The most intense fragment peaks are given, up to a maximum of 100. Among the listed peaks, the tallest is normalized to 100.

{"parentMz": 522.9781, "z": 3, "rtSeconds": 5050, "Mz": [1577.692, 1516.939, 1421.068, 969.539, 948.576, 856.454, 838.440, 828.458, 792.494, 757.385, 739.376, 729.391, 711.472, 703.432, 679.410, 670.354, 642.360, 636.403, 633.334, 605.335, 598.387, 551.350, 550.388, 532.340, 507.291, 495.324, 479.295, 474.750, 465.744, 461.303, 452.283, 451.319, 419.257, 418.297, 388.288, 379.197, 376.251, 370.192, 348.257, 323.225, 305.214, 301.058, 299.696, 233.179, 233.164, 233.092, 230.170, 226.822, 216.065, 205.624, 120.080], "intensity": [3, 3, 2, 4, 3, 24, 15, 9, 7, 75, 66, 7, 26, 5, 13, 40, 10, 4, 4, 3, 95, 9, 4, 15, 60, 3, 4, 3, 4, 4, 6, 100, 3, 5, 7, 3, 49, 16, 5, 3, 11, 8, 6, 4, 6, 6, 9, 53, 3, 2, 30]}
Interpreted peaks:
| m/z | ion |
|---|---|
| 451.319 | y1 |
| 598.387 | y2 |
| 299.696 | y2^2 |
| 711.472 | y3 |
| 376.251 | b1 |
| 507.291 | b2 |
| 670.354 | b3 |
| 757.385 | b4 |
| 856.454 | b5 |
| 969.539 | b6 |
| 739.376 | b4-H2O |
| 838.440 | b5-H2O |
| 348.257 | a1 |
| 479.295 | a2 |
| 642.360 | a3 |
| 729.391 | a4 |
| 828.458 | a5 |
| 120.080 | immonium F |
| 305.214 | tag ion |
Assignment: [TMTpro]-AMYSVLFK[TMTpro]
Confidence in the match: confident, 99%
Modifications: a TMTpro tag on the N-terminus and a TMTpro tag on K8 | Formula: C62[13C]14H121N11[15N]4O17S | Theoretical neutral mass: 1565.9137 Da | Share of listed intensity explained: 74% | Bonds covered: 7 of 7 | From protein: HD-GYP hydrolase domain containing protein (Bd2325, Q6MKR0) | Protein positions: 321-328 | Species: Bdellovibrio bacteriovorus | Measured neutral mass: 1565.912 Da

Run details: Source organism: Bdellovibrio bacteriovorus HD100. Experimental condition: strain: HD100 and K-12 MG1655; material: cell pellet; genotype: wild type; medium: Ca/HEPES buffer. Protein cleavage by trypsin. MS used: Orbitrap Fusion Lumos.